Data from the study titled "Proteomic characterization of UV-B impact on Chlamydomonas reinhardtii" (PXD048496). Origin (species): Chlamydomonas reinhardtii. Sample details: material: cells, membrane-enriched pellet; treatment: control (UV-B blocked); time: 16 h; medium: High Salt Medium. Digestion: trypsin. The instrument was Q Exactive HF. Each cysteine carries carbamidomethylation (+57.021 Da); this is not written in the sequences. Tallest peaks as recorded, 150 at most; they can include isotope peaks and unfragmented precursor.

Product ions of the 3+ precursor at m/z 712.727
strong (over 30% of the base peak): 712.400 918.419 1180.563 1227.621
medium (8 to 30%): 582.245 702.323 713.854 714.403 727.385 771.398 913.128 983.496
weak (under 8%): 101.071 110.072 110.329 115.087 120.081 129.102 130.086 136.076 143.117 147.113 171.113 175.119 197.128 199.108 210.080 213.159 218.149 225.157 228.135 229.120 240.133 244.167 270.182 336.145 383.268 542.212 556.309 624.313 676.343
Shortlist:
* VAVLVGNQKPVLPSEEETAR (confidence 90%)
Formula: C93H158N26O31 | Bond coverage: 6 of 19
Peak labels:
1227.621: y11
918.419: y8
383.268: b4
270.182: b3
175.119: y1
171.113: b2
197.128: internal PV
143.117: a2
213.159: internal VL
101.071: imm Q